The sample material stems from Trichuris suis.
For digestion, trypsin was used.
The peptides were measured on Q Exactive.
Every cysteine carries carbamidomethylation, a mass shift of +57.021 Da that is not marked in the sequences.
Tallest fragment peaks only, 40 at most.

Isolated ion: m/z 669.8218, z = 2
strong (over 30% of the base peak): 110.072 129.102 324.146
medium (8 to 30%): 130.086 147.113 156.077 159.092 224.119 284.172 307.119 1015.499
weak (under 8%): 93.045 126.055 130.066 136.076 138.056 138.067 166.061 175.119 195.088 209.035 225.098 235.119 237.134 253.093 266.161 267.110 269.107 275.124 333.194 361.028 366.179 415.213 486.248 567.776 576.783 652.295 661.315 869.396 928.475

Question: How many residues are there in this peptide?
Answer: It contains 11 residues.

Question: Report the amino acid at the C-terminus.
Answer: That is lysine (K).

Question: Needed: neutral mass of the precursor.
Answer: 1337.629 Da, obtained as 2 × (m/z − 1.00728).

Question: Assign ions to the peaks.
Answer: 110.072 imm. H | 129.102 y1-H2O | 130.086 y1-NH3 | 147.113 y1 | 159.092 imm. W | 225.098 int. HS | 266.161 y2-H2O | 269.107 int. MH | 284.172 y2 | 324.146 b2 | 415.213 y3 | 486.248 y4 | 567.776 y10-H2O^2 | 576.783 y10^2 | 661.315 prec-NH3^2 | 928.475 y8 | 1015.499 y9

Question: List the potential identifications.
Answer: WHSSQVQAMHK
Match confidence: 99%
Close rivals: none

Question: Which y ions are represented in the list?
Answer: y1, y2, y3, y4, y8, y9 and y10.

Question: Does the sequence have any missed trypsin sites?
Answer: No, none.

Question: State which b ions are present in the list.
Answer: b2.

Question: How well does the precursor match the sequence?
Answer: The error is -0.6 ppm relative to the theoretical m/z of 669.8222.